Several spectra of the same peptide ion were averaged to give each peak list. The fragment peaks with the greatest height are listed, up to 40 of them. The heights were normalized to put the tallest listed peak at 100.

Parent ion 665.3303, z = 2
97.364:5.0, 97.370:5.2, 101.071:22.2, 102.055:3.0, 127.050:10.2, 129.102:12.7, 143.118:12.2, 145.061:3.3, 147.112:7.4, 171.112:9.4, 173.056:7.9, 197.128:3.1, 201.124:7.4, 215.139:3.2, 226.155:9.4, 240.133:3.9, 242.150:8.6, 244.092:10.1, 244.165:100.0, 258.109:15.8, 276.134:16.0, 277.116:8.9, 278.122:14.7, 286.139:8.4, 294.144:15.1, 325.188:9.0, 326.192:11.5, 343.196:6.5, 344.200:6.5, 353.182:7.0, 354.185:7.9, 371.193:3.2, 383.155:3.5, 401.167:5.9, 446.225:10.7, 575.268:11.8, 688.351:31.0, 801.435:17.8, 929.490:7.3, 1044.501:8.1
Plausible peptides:
1. GDLDQLIESDPK - 99%
PTMs: none | Chemical formula: C56H92N14O23 | Source protein: Motility protein B (motB, P0AF06) | Residues whose order the peaks leave open: G1-D2, S9-D10
Fragment annotation:
244.165 → y2
688.351 → y6
101.071 → Imm-Q
801.435 → y7
129.102 → y1-H2O
575.268 → y5
446.225 → y4
244.092 → int. DQ
226.155 → y2-H2O
242.150 → int. QL
286.139 → b3
173.056 → b2
147.112 → y1
929.490 → y8
401.167 → b4
383.155 → b4-H2O
145.061 → a2
102.055 → Imm-E

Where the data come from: The sample was prepared from Escherichia coli. Note that fragmentation was by HCD.